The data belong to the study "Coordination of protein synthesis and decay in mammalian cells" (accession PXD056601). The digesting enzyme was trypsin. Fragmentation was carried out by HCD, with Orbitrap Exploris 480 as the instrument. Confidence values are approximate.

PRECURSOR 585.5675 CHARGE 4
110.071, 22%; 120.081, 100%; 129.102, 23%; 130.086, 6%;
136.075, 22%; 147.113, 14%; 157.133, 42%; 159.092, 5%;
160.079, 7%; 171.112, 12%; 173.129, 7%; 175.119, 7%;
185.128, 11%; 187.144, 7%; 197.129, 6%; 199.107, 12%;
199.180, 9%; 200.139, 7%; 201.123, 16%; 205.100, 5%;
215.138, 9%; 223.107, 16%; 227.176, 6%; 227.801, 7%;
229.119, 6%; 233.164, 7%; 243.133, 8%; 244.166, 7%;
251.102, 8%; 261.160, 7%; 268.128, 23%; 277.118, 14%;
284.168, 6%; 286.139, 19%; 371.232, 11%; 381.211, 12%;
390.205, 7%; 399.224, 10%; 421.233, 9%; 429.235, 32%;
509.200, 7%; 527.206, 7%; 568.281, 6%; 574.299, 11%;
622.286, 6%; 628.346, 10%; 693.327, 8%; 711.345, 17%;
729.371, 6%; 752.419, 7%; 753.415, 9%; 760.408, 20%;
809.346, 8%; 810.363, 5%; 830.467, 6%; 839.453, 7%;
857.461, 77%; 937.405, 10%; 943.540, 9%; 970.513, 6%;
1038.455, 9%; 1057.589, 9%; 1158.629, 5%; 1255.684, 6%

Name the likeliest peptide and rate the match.
AISYFEIFLPTSLPPELHHK
How sure: 0.99

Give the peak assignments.
imm(H) at 110.071, imm(F) at 120.081, y1-H2O at 129.102, y1-NH3 at 130.086, imm(Y) at 136.075, y1 at 147.113, a2 at 157.133, internal-PT-CO at 171.112, internal-IS-CO at 173.129, b2 at 185.128, internal-PT at 199.107, internal-IS at 201.123, internal-EI-CO at 215.138, internal-SY-CO at 223.107, internal-IF-CO at 233.164, internal-EI at 243.133, a3 at 244.166, internal-SY at 251.102, internal-IF at 261.160, internal-PTS-H2O at 268.128, internal-FE at 277.118, y2 at 284.168, internal-PTS at 286.139, internal-FEI at 390.205, internal-LPTS at 399.224, y3 at 421.233, y7^2+ at 429.235, internal-PPELH at 574.299, y11^2+ at 628.346, b6-H2O at 693.327, b6 at 711.345, y6 at 760.408, y7-H2O at 839.453, y7 at 857.461, y9 at 1057.589, y10 at 1158.629, y11 at 1255.684

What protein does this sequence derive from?
Proteasome activator complex subunit 4 (Psme4, Q5SSW2), residues 210 to 229.

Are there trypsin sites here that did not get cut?
The peptide contains none.

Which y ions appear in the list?
y1, y2, y3, y6, y7, y9, y10 and y11.

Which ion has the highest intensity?
Ion: imm(F). m/z: 120.081. Corresponds to the immonium ion of phenylalanine.